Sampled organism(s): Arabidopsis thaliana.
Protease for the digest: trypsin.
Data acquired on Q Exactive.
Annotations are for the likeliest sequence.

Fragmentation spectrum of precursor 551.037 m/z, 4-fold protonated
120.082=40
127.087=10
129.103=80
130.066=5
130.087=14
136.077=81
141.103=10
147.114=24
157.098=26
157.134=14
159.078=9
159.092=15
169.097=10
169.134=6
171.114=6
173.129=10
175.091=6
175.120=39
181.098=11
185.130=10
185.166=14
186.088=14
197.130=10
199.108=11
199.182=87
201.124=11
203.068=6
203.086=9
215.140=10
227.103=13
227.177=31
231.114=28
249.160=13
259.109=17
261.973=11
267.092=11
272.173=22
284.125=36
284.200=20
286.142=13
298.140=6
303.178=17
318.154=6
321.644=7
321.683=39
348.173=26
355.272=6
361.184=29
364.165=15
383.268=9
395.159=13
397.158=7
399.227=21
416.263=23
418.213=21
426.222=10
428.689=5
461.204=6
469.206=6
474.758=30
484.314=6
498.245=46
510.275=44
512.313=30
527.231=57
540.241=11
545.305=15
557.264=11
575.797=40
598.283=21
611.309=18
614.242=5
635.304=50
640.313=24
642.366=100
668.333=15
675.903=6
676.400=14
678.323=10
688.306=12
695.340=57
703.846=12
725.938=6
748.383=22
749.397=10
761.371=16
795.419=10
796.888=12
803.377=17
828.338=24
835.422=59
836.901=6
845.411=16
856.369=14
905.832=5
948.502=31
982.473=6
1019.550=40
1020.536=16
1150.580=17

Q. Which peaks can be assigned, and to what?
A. 175.12 -> y1; 361.18 -> y3; 181.10 -> y3^2; 498.25 -> y4; 635.30 -> y5; 318.15 -> y5^2; 748.38 -> y6; 835.42 -> y7; 418.21 -> y7^2; 948.50 -> y8; 474.76 -> y8^2; 1019.55 -> y9; 510.28 -> y9^2; 1150.58 -> y10; 575.80 -> y10^2; 611.31 -> y11^2; 668.33 -> y12^2; 703.85 -> y13^2; 761.37 -> y14^2; 796.89 -> y15^2; 845.41 -> y16^2; 227.18 -> b2; 284.20 -> b3; 383.27 -> b4; 512.31 -> b5; 795.42 -> b8; 695.34 -> y13-17^2; 836.90 -> y16-17^2; 199.18 -> a2; 355.27 -> a4; 484.31 -> a5; 129.10 -> int GV-28; 141.10 -> int PA-28; 157.10 -> int GV; 157.13 -> int AL-28; 169.10 -> int PA; 171.11 -> int IG; 173.13 -> int LS-28; 175.09 -> int AM-28; 185.13 -> int AL; 186.09 -> int AN; 199.11 -> int EP-28; 201.12 -> int LS; 203.09 -> int AM; 227.10 -> int EP; 284.13 -> int PAD; 286.14 -> int GVE; 298.14 -> int EPA; 399.23 -> int IGVE; 469.21 -> int PADAN; 540.24 -> int PADANA

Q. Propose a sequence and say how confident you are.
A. IIGVEPADANAMALSLHHGER (secure, 99%)

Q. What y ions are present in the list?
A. y1, y3, y4, y5, y6, y7, y8, y9, y10, y11, y12, y13, y14, y15 and y16.

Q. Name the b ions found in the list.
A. b2, b3, b4, b5 and b8.